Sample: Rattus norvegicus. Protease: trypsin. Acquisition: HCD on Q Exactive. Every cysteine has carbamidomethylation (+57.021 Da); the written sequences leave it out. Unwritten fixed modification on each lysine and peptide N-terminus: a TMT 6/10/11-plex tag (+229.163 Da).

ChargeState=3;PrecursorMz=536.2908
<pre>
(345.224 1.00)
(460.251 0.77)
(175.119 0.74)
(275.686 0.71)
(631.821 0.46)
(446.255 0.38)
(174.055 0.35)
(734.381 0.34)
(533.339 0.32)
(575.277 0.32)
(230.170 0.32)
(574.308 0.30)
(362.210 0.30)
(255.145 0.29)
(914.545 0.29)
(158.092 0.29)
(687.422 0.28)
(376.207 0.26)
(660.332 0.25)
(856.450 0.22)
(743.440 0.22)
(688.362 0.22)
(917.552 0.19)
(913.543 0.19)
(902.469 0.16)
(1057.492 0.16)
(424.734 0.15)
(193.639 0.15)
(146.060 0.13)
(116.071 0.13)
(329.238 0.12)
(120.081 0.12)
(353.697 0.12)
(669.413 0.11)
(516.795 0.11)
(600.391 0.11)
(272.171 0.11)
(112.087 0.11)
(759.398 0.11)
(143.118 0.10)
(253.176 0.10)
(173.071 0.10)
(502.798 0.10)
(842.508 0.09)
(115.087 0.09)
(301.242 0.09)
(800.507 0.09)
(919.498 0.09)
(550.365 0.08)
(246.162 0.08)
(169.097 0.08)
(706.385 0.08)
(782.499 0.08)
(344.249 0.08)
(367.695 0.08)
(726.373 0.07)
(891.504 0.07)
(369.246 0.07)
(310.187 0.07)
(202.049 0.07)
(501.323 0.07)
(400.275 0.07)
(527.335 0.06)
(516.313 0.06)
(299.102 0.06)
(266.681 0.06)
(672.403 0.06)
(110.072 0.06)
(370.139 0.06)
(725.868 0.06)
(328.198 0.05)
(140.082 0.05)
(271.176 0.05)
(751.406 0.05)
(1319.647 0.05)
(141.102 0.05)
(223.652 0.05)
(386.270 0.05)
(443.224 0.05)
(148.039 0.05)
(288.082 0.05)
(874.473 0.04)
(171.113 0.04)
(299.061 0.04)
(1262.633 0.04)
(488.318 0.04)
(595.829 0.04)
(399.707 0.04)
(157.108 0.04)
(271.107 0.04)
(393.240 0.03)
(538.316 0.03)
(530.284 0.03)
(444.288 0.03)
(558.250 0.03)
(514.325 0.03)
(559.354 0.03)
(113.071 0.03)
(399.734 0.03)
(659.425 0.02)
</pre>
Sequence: RFW[Dioxidation]PAIDDGLR (0.90)
Modifications: dioxidation on W3; Elemental formula: C70[13C]4H112N19[15N]O20; Calculated mass: 1605.8466 Da; Intensity explained: 55%; Bonds covered: 10 of 10; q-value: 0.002; Protein match: 5'-3' exonuclease PLD3 (Pld3, Q5FVH2); Species: Rattus norvegicus; Order taken from the database: none
Labelled peaks: 175.119 y1 | 345.224 y3 | 460.251 y4 | 575.277 y5 | 688.362 y6 | 759.398 y7 | 856.450 y8 | 386.270 b1 | 193.639 b1^2 | 533.339 b2 | 751.406 b3 | 376.207 b3^2 | 424.734 b4^2 | 919.498 b5 | 516.795 b6^2 | 574.308 b7^2 | 1262.633 b8 | 631.821 b8^2 | 1319.647 b9 | 660.332 b9^2 | 157.108 y1-H2O | 158.092 y1-NH3 | 271.176 y2-NH3 | 328.198 y3-NH3 | 443.224 y4-NH3 | 558.250 y5-NH3 | 1057.492 y9-NH3 | 516.313 b2-NH3 | 734.381 b3-NH3 | 367.695 b3-NH3^2 | 902.469 b5-NH3 | 891.504 a5 | 530.284 precursor-H2O^3 | 141.102 internal PA-CO | 143.118 internal GL-CO | 169.097 internal PA | 171.113 internal GL | 288.082 internal DDG | 112.087 imm. R-NH3 | 120.081 imm. F | 230.170 whole tag